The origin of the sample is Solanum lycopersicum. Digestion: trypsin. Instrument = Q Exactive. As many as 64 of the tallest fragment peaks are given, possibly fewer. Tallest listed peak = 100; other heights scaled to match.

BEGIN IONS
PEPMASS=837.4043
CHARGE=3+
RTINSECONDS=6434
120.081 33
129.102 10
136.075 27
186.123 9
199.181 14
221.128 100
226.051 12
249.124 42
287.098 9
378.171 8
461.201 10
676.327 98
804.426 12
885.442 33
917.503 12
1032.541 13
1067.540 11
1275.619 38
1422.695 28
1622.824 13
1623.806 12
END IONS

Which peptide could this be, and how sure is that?
TFETYVFSLFNEDLKPSTSER (confidence 0.99)

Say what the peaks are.
  676.327 y6
  804.426 y7
  917.503 y8
  1032.541 y9
  1275.619 y11
  1422.695 y12
  1622.824 y14
  885.442 y15²⁺
  249.124 b2
  378.171 b3
  461.201 b4-H2O
  221.128 a2
  120.081 F immonium
  136.075 Y immonium

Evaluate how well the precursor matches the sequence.
m/z calculated: 837.4077. Resulting error: -4.1 ppm.

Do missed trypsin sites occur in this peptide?
No site was missed.